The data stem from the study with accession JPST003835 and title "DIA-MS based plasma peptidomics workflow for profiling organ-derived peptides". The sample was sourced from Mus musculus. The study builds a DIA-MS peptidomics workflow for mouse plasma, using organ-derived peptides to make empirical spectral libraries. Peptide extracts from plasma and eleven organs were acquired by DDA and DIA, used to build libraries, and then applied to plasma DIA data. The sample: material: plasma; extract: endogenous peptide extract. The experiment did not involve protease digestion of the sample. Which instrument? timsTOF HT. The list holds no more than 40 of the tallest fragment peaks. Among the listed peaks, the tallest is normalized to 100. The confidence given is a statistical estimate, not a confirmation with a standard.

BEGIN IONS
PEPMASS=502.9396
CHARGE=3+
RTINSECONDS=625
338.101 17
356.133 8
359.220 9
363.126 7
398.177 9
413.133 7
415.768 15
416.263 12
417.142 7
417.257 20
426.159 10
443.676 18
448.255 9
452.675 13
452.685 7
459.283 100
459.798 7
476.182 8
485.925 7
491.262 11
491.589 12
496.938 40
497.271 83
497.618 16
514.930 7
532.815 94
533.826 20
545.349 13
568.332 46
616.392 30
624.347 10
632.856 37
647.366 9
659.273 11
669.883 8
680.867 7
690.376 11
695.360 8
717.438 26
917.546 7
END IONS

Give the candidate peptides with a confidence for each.
QNEAFSLTAKGKGR
Confidence in the match: almost certain

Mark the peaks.
359.220 y7^2+
415.768 y8^2+
417.257 y4
426.159 b4-NH3
459.283 y9^2+
496.938 parent-H2O^3+
497.271 parent-NH3^3+
532.815 y10^2+
545.349 y5
568.332 y11^2+
616.392 y6
624.347 y12-NH3^2+
632.856 y12^2+
659.273 b6-H2O
680.867 y13-H2O^2+
717.438 y7
917.546 y9